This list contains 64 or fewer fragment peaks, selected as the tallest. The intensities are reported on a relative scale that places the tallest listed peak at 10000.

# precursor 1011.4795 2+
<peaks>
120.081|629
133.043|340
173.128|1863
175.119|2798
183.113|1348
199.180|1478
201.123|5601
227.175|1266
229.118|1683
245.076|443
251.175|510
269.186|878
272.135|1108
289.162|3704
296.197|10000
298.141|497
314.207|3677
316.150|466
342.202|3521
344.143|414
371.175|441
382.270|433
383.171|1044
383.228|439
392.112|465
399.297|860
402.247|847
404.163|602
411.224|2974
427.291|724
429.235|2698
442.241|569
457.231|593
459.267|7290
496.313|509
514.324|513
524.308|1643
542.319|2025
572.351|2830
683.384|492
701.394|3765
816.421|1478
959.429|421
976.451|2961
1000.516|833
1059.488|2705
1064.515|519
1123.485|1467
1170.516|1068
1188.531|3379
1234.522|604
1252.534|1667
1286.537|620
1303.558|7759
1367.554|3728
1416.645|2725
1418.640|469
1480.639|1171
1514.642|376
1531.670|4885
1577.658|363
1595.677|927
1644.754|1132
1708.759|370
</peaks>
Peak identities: 175.119 is y1 | 289.162 is y2 | 402.247 is y3 | 459.267 is y4 | 572.351 is y5 | 701.394 is y6 | 816.421 is y7 | 976.451 is y8 | 1123.485 is y9 | 1252.534 is y10 | 1367.554 is y11 | 1480.639 is y12 | 1595.677 is y13 | 1708.759 is y14 | 201.123 is b2 | 314.207 is b3 | 427.291 is b4 | 542.319 is b5 | 272.135 is y2-NH3 | 442.241 is y4-NH3 | 683.384 is y6-H2O | 959.429 is y8-NH3 | 1059.488 is y9-CH4SO | 1234.522 is y10-H2O | 1416.645 is y12-CH4SO | 1531.670 is y13-CH4SO | 1577.658 is y13-H2O | 1644.754 is y14-CH4SO | 183.113 is b2-H2O | 296.197 is b3-H2O | 524.308 is b5-H2O | 1188.531 is b10-H2O | 1303.558 is b11-H2O | 173.128 is a2 | 399.297 is a4 | 514.324 is a5 | 199.180 is internal LL-CO | 227.175 is internal LL | 229.118 is internal LD | 245.076 is internal DE | 342.202 is internal LLD | 344.143 is internal DID | 392.112 is internal DEM[Oxidation] | 429.235 is internal SLLD | 457.231 is internal LDID | 133.043 is imm C(cam)
What it could be:
- LSLLDIDEM[Oxidation]C[Carbamidomethyl]DEIGINR, probability 99%
Elemental formula: C83H140N22O32S2
Monoisotopic mass: 2020.9445 Da
Precursor mass error: -0.0 ppm
Explained intensity: 88%
Bonds covered: 15 of 16
Residues whose order the peaks leave open: L1-S2

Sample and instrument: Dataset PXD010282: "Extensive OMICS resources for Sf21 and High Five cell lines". The study's record names Spodoptera frugiperda and Trichoplusia ni. Experimental condition: strain: Sf21; material: cells; extract: tryptic peptides, high pH reversed-phase prefractionated; method: MaxQuant Andromeda peak list, HCD FTMS. Proteins were cut into peptides with trypsin. Processing: isotope clusters collapsed and converted to charge 1; other peaks left as measured.